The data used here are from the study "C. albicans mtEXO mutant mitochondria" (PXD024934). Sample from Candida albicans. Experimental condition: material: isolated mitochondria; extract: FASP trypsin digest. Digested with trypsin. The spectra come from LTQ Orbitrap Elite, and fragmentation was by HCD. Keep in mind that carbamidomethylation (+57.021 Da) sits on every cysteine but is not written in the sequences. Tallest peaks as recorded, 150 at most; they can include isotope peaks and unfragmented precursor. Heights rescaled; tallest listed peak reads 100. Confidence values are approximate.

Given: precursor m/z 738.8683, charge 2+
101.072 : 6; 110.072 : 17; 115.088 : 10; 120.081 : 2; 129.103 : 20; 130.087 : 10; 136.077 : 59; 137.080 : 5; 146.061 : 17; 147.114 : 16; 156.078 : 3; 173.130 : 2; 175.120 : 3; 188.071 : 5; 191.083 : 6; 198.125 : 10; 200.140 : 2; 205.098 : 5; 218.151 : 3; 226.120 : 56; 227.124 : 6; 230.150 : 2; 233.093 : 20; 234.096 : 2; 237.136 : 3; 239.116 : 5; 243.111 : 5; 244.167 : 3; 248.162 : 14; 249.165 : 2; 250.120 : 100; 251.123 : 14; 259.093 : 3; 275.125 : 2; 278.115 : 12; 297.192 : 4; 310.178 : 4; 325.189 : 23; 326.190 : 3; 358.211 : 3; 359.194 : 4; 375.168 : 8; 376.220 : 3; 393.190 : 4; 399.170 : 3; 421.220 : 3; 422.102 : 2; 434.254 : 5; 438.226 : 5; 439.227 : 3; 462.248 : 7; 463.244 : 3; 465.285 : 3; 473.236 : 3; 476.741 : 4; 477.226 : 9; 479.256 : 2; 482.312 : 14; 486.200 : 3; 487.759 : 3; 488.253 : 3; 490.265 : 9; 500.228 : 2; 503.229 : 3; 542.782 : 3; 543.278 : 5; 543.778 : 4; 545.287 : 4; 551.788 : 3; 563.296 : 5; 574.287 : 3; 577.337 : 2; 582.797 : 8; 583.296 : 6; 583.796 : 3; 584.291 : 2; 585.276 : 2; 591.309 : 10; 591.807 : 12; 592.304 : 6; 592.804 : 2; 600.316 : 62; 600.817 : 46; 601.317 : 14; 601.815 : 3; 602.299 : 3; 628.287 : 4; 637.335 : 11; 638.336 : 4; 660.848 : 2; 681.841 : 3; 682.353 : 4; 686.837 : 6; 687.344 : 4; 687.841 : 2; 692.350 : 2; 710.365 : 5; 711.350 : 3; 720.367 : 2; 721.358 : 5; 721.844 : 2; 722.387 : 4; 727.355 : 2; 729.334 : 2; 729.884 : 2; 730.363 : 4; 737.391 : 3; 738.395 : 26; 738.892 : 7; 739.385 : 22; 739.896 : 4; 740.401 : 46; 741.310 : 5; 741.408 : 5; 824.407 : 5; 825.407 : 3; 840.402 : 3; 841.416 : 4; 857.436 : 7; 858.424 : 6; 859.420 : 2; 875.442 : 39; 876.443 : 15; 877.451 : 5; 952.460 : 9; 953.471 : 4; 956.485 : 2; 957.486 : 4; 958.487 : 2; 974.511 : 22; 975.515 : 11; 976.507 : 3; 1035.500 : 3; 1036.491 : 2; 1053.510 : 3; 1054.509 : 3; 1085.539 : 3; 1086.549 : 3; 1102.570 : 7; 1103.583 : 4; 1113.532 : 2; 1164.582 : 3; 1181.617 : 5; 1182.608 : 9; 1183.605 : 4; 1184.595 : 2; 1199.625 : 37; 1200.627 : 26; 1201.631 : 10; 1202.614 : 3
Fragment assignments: imm. Q 101.072, imm. H 110.072, imm. F 120.081, y1-H2O 129.103, y1-NH3 130.087, imm. Y 136.077, imm. Y 13C 137.080, y1 147.114, internal-PQ-CO 198.125, internal-PQ 226.120, internal-PQ 13C 227.124, y2-H2O 230.150, internal-VH 237.136, internal-HT 239.116, internal-NQ 243.111, y2 248.162, y2 13C 249.165, a2 250.120, a2 13C 251.123, b2 278.115, internal-PQV 325.189, internal-PQV 13C 326.190, y3-H2O 358.211, y3-NH3 359.194, b3 375.168, y3 376.220, y7 2+ 438.226, internal-PQVH 462.248, y4-NH3 473.236, b4-NH3 486.200, y8 2+ 487.759, internal-YPQV 488.253, y4 490.265, internal-HTFN 500.228, b4 503.229, y9-H2O 2+ 542.782, y9-NH3 2+ 543.278, y9-NH3 2+ 13C 543.778, y9 2+ 551.788, internal-PQVHT 563.296, b5-H2O 584.291, b5-NH3 585.276, y10-H2O 2+ 591.309, y10-NH3 2+ 591.807, y10-NH3 2+ 13C 592.304, y10-NH3 2+ 13C2 592.804, y10 2+ 600.316, y10 2+ 13C 600.817, y10 2+ 13C2 601.317, y10 2+ 13C3 601.815, b5 602.299, y5 637.335, y5 13C 638.336, y11 2+ 681.841, internal-PQVHTF 710.365, y6-H2O 720.367, y6-NH3 721.358, precursor-NH3 2+ 730.363, b7 840.402, y7-H2O 857.436, y7 875.442, y7 13C 876.443, y7 13C2 877.451, y8-NH3 957.486, y8-NH3 13C 958.487, y8 974.511, y8 13C 975.515, y9-NH3 1085.539, y9-NH3 13C 1086.549, y9 1102.570, y9 13C 1103.583, y10-H2O 1181.617, y10-NH3 1182.608, y10-NH3 13C 1183.605, y10 1199.625, y10 13C 1200.627, y10 13C2 1201.631
Suggested sequence: NYPQVHTFNQTK
Match confidence: almost certain
Calculated mass: 1475.7157 Da
Mass error: +4.3 ppm
Explained intensity: 69%
Source protein: NADH-ubiquinone oxidoreductase subunit NUO2 (NUO2, Q5AEI1)
Location: 82-93
Measured neutral mass: 1475.722 Da
Order not fixed by the main ion series: H6-T7